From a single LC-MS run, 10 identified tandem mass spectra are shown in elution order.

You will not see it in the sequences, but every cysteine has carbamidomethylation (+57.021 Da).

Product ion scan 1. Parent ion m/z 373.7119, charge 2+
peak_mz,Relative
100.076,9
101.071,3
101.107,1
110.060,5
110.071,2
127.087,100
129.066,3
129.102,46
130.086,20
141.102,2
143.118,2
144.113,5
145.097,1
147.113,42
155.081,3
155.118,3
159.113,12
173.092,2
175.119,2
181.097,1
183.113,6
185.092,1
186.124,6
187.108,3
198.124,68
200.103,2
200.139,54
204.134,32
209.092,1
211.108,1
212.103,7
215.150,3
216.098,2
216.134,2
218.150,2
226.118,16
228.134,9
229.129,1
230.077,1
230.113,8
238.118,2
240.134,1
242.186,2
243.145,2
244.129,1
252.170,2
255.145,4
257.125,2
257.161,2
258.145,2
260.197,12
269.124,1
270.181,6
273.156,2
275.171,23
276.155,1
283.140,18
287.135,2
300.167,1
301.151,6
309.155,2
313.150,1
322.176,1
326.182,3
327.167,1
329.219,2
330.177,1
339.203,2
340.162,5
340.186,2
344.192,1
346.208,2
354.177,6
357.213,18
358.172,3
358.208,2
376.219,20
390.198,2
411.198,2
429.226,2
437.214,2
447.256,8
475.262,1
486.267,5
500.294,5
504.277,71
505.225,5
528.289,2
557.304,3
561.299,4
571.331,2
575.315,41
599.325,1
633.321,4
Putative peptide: (carb)-KAGATAGK
Match probability: 0.99
Precursor error: +1.3 ppm
Protein's organism: Homo sapiens
Peak labels:
mz,ion
147.113,y1
204.134,y2
275.171,y3
376.219,y4
447.256,y5
504.277,y6
575.315,y7
243.145,b2
300.167,b3
129.102,y1-H2O
130.086,y1-NH3
186.124,y2-H2O
187.108,y2-NH3
257.161,y3-H2O
258.145,y3-NH3
358.208,y4-H2O
486.267,y6-H2O
244.129,y6-NH3^2
557.304,y7-H2O
226.118,b2-NH3
283.140,b3-NH3
354.177,b4-NH3
144.113,a1
215.150,a2
200.103,internal AGA
212.103,internal GAT-H2O
230.113,internal GAT
301.151,internal AGAT
101.107,imm K

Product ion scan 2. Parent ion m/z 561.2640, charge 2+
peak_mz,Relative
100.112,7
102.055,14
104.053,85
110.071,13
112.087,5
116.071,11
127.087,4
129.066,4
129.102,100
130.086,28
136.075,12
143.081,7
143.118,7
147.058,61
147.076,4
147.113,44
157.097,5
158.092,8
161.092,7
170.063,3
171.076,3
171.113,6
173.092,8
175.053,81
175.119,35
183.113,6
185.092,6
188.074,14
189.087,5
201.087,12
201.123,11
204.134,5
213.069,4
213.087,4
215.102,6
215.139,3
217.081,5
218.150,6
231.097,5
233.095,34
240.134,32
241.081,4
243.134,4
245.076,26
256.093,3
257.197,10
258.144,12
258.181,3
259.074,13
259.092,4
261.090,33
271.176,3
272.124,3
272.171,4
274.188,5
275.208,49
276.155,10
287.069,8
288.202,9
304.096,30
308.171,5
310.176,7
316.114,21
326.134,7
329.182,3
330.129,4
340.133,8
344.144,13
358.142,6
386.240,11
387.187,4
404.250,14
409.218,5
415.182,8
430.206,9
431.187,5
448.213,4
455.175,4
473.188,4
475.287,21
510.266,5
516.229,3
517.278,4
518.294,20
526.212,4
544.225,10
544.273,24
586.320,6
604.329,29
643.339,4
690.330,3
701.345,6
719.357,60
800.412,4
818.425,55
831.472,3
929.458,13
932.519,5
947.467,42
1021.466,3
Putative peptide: (carb)-MEVDEAEKK
Match probability: 0.99
Precursor error: +5.7 ppm
Protein's organism: Homo sapiens
Peak labels:
mz,ion
147.113,y1
275.208,y2
404.250,y3
475.287,y4
604.329,y5
719.357,y6
818.425,y7
947.467,y8
175.053,b1
304.096,b2
129.102,y1-H2O
130.086,y1-NH3
257.197,y2-H2O
258.181,y2-NH3
386.240,y3-H2O
586.320,y5-H2O
701.345,y6-H2O
800.412,y7-H2O
929.458,y8-H2O
147.058,a1
173.092,internal EA-CO
201.087,internal EA
215.102,internal VD
217.081,internal DE-CO
240.134,internal EK-H2O
245.076,internal DE
258.144,internal EK
316.114,internal DEA
326.134,internal EVD-H2O
329.182,internal AEK
330.129,internal EAE
344.144,internal EVD
415.182,internal VDEA
473.188,internal EVDE
102.055,imm E
104.053,imm M

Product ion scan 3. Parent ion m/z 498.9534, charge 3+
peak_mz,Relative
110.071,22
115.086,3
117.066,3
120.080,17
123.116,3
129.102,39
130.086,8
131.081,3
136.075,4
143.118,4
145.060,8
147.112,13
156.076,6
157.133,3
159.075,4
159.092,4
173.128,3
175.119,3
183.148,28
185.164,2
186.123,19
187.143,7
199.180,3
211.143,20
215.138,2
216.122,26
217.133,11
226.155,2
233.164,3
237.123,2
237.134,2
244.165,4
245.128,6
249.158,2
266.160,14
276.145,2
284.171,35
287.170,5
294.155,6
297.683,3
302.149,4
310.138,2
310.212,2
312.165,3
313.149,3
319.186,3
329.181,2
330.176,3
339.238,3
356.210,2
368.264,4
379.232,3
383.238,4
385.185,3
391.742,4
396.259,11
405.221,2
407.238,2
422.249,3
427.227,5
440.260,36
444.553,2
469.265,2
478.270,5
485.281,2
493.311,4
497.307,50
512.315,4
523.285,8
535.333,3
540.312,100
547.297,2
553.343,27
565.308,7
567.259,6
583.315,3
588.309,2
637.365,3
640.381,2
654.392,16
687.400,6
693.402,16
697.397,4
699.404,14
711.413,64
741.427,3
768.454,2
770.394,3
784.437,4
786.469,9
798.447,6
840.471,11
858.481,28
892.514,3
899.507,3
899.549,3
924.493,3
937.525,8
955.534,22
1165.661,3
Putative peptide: (carb)-TGKPLPFGTLGVHK
Match probability: 0.99
Precursor error: +2.0 ppm
Protein's organism: Homo sapiens
Peak labels:
mz,ion
147.112,y1
284.171,y2
383.238,y3
440.260,y4
553.343,y5
654.392,y6
711.413,y7
356.210,y7^2
858.481,y8
955.534,y9
478.270,y9^2
1165.661,y11
145.060,b1
330.176,b3
427.227,b4
540.312,b5
637.365,b6
319.186,b6^2
784.437,b7
129.102,y1-H2O
130.086,y1-NH3
266.160,y2-H2O
422.249,y4-H2O
693.402,y7-H2O
840.471,y8-H2O
937.525,y9-H2O
469.265,y9-H2O^2
312.165,b3-H2O
313.149,b3-NH3
523.285,b5-NH3
924.493,b9-H2O
117.066,a1
512.315,a5
131.081,internal GT-CO
159.075,internal GT
183.148,internal PL-CO
186.123,internal GK
187.143,internal TL-CO
211.143,internal PL
215.138,internal TL
217.133,internal PF-CO
226.155,internal KP
237.134,internal VH
245.128,internal PF
294.155,internal GVH
302.149,internal PFG
329.181,internal GTLG
339.238,internal KPL
396.259,internal GKPL
407.238,internal LGVH
110.071,imm H
120.080,imm F

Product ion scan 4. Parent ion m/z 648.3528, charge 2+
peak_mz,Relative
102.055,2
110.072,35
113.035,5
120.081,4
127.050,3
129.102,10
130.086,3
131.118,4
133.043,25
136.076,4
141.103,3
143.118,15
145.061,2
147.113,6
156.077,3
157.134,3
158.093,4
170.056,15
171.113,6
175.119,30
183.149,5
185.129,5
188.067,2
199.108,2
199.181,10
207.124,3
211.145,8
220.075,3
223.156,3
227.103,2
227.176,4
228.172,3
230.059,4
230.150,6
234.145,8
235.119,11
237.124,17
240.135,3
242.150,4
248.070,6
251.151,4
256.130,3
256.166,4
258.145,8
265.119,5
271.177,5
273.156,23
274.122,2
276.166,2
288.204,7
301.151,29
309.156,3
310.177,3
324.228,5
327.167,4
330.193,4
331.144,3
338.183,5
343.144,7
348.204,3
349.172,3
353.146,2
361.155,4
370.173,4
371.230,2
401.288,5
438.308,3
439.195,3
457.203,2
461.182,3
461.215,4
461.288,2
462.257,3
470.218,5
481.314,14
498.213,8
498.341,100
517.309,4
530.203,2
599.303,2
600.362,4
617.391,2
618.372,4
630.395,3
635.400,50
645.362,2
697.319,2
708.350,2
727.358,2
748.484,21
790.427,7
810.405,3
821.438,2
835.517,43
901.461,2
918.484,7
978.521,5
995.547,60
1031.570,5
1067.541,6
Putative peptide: (carb)-SGICSLHPLLR
Match probability: 0.99
Precursor error: +7.3 ppm
Protein's organism: Homo sapiens
Peak labels:
mz,ion
175.119,y1
288.204,y2
401.288,y3
498.341,y4
635.400,y5
748.484,y6
835.517,y7
995.547,y8
188.067,b2
301.151,b3
461.182,b4
158.093,y1-NH3
271.177,y2-NH3
481.314,y4-NH3
618.372,y5-NH3
978.521,y8-NH3
170.056,b2-H2O
530.203,b5-H2O
273.156,a3
143.118,internal GI-CO
171.113,internal GI
183.149,internal PL-CO
199.181,internal LL-CO
207.124,internal HP-CO
211.145,internal PL
220.075,internal CS-CO
223.156,internal LH-CO
227.176,internal LL
230.059,internal CS-H2O
235.119,internal HP
248.070,internal CS
251.151,internal LH
274.122,internal IC
324.228,internal PLL
331.144,internal GIC
338.183,internal SLH
343.144,internal ICS-H2O
348.204,internal LHP
361.155,internal ICS
461.288,internal LHPL
498.213,internal CSLH
110.072,imm H
133.043,imm C(cam)

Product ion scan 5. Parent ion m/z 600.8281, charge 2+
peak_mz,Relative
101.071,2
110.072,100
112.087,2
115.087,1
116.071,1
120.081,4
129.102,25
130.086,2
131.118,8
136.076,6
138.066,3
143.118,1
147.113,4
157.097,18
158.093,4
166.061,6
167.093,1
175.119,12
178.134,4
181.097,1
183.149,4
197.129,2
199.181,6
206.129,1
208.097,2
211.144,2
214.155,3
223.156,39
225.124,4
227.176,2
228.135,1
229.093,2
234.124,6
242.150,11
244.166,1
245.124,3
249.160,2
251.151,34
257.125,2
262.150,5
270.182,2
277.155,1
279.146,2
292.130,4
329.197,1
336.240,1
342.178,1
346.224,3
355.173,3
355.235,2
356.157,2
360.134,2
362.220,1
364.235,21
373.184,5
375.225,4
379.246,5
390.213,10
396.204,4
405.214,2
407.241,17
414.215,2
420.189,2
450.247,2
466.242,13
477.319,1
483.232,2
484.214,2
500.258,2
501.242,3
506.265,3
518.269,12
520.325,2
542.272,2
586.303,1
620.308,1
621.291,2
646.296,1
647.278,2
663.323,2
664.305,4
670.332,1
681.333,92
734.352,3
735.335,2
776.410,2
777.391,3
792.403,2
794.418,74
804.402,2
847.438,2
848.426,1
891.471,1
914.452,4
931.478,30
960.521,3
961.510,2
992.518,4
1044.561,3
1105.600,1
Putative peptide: (carb)-LLHIYQQSR
Match probability: 0.99
Precursor error: +0.5 ppm
Protein's organism: Homo sapiens
Peak labels:
mz,ion
175.119,y1
262.150,y2
390.213,y3
518.269,y4
681.333,y5
794.418,y6
931.478,y7
466.242,y7^2
1044.561,y8
157.097,b1
270.182,b2
407.241,b3
520.325,b4
158.093,y1-NH3
245.124,y2-NH3
373.184,y3-NH3
500.258,y4-H2O
501.242,y4-NH3
663.323,y5-H2O
664.305,y5-NH3
776.410,y6-H2O
777.391,y6-NH3
914.452,y7-NH3
129.102,a1
379.246,a3
223.156,internal LH-CO
249.160,internal IY-CO
251.151,internal LH
257.125,internal QQ
277.155,internal IY
292.130,internal YQ
364.235,internal LHI
405.214,internal IYQ
414.215,internal HIY
420.189,internal YQQ
542.272,internal HIYQ
101.071,imm Q
110.072,imm H
112.087,imm R-NH3
136.076,imm Y

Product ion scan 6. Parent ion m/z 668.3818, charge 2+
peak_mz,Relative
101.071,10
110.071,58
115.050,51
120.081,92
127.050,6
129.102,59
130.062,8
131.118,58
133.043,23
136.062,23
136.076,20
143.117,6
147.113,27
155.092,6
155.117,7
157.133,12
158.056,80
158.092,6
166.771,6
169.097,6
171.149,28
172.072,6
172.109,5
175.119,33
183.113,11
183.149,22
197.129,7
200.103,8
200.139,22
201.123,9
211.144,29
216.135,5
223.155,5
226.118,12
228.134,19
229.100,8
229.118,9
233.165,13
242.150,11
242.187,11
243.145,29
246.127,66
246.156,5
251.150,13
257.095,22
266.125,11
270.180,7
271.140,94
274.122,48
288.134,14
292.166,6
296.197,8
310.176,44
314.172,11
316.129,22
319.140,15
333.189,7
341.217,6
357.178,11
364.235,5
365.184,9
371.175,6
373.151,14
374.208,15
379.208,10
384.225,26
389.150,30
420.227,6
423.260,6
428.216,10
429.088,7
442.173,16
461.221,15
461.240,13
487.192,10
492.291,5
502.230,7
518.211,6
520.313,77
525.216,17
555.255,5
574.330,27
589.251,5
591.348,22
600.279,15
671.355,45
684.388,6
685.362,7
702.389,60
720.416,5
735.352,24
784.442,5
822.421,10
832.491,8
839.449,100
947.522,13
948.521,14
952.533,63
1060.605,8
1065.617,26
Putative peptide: (carb)-NILLHQLQSAR
Match probability: 0.99
Precursor error: +5.4 ppm
Protein's organism: Homo sapiens
Peak labels:
mz,ion
175.119,y1
246.156,y2
333.189,y3
574.330,y5
702.389,y6
839.449,y7
420.227,y7^2
952.533,y8
1065.617,y9
158.056,b1
271.140,b2
384.225,b3
158.092,y1-NH3
685.362,y6-NH3
822.421,y7-NH3
130.062,a1
243.145,a2
364.235,internal LLH
379.208,internal LHQ
492.291,internal LLHQ
101.071,imm Q
110.071,imm H

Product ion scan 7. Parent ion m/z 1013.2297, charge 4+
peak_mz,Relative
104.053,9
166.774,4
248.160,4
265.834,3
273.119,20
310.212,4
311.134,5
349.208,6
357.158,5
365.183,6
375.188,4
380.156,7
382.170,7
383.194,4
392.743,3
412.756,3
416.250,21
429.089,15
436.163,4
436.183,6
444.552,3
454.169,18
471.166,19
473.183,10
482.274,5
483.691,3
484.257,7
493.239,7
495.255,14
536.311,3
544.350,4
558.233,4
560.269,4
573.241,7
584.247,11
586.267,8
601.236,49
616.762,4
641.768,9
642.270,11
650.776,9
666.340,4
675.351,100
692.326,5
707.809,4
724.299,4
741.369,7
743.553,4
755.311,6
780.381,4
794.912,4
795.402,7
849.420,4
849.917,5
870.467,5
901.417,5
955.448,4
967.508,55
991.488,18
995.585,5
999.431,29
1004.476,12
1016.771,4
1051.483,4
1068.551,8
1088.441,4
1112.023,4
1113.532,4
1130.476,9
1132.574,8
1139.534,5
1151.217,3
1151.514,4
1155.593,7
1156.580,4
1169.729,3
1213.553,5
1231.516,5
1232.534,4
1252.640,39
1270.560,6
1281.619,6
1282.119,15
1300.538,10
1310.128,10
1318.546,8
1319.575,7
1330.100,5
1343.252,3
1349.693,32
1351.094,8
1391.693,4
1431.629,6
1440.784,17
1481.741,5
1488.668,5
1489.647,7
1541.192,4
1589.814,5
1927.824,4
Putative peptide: (carb)-EGSHFPGPFMTSIGPAESHPHTPQMPPSTPSSSFLTTK
Match probability: 0.90
Precursor error: +4.3 ppm
Protein's organism: Homo sapiens
Peak labels:
mz,ion
248.160,y2
349.208,y3
967.508,y9
484.257,y9^2
1068.551,y10
1155.593,y11
1252.640,y12
1349.693,y13
675.351,y13^2
1281.619,y24^2
1310.128,y25^2
454.169,b4
601.236,b5
755.311,b7
999.431,b9
1130.476,b10
1231.516,b11
1318.546,b12
1431.629,b13
1488.668,b14
1351.094,b25^2
666.340,y13-H2O^2
1300.538,b12-H2O
650.776,b12-H2O^2
573.241,a5
357.158,internal PQM
383.194,internal PPST
104.053,imm M
1282.119,y24^2 13C

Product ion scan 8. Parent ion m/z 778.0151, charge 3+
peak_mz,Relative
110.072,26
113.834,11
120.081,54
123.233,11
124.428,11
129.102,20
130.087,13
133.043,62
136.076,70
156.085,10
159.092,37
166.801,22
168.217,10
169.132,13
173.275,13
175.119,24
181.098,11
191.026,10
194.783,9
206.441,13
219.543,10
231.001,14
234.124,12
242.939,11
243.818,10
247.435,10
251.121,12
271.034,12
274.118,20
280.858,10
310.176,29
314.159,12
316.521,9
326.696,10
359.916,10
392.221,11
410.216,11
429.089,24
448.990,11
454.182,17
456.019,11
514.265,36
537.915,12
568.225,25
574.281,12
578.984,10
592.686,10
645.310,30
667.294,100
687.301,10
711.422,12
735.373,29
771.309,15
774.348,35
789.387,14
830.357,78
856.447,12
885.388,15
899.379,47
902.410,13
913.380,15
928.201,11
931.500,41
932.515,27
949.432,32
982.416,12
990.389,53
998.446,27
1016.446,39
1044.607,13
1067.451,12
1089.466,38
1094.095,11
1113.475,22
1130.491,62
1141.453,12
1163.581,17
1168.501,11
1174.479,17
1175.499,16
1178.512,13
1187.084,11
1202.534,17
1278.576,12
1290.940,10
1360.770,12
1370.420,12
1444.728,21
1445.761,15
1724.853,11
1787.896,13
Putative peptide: (carb)-SWHNVYCVINNQEMGFYK
Match probability: 0.99
Precursor error: +1.4 ppm
Protein's organism: Homo sapiens
Peak labels:
mz,ion
310.176,y2
514.265,y4
645.310,y5
774.348,y6
902.410,y7
1016.446,y8
1130.491,y9
454.182,b3
568.225,b4
667.294,b5
830.357,b6
990.389,b7
1202.534,b9
129.102,y1-H2O
130.087,y1-NH3
885.388,y7-NH3
998.446,y8-H2O
1113.475,y9-NH3
110.072,imm H
120.081,imm F
133.043,imm C(cam)
136.076,imm Y
159.092,imm W

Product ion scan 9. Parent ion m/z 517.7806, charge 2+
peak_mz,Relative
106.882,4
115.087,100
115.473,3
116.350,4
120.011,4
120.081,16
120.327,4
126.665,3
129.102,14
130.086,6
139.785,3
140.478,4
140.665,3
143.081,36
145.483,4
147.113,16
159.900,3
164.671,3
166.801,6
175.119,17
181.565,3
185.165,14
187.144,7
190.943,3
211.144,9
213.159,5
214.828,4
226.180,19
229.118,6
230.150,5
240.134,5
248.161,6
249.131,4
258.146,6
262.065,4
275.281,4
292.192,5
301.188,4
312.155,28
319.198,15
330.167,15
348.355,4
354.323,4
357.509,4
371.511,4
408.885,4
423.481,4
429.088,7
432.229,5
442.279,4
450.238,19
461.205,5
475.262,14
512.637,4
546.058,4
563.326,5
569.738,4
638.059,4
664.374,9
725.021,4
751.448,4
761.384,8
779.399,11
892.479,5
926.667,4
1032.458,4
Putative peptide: (carb)-VLDTIMATK
Match probability: 0.99
Precursor error: -1.1 ppm
Protein's organism: Homo sapiens
Peak labels:
mz,ion
147.113,y1
248.161,y2
319.198,y3
450.238,y4
563.326,y5
664.374,y6
779.399,y7
892.479,y8
143.081,b1
129.102,y1-H2O
130.086,y1-NH3
230.150,y2-H2O
301.188,y3-H2O
432.229,y4-H2O
761.384,y7-H2O
115.087,a1
229.118,internal LD
312.155,internal LDT-H2O
330.167,internal LDT
461.205,internal DTIM

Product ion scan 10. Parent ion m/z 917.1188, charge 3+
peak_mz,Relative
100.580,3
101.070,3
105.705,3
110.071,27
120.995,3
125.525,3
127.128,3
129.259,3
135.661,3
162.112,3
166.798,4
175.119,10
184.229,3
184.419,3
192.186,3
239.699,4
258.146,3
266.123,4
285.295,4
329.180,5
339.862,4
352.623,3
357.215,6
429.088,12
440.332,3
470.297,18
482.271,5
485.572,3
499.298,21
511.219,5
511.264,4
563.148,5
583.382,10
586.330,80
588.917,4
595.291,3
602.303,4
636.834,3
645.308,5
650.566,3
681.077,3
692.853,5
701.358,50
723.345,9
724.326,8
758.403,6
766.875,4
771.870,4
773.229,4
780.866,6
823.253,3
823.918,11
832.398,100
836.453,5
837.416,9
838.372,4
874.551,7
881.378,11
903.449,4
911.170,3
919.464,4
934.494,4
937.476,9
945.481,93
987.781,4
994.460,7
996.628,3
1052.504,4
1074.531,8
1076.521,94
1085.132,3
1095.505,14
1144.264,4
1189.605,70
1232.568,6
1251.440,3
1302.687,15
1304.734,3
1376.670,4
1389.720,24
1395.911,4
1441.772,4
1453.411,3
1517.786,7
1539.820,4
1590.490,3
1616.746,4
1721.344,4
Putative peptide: (carb)-DPGEARPDITHQSLLMLMDSPLNR
Match probability: 0.99
Precursor error: +0.8 ppm
Protein's organism: Homo sapiens
Peak labels:
mz,ion
175.119,y1
499.298,y4
586.330,y5
701.358,y6
832.398,y7
945.481,y8
1076.521,y9
1189.605,y10
1302.687,y11
1389.720,y12
1517.786,y13
881.378,b8
994.460,b9
1095.505,b10
1232.568,b11
724.326,b13^2
780.866,b14^2
837.416,b15^2
482.271,y4-NH3
771.870,b14-H2O^2
266.123,internal HQ
329.180,internal QSL
511.264,internal PGEAR
101.070,imm Q
110.071,imm H

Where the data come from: The sample derives from Homo sapiens. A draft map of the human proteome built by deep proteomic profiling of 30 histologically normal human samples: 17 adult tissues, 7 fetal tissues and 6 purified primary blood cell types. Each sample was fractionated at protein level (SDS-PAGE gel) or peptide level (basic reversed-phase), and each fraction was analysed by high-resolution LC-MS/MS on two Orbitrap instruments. The sample: clinical group: histologically normal; time: adult; material: CD4+ T cells; extract: basic reversed-phase peptide fractionation; method: basic reversed-phase fractionation, LTQ Orbitrap Velos; fraction: 13. Digest: trypsin. Peptide fragmentation: HCD.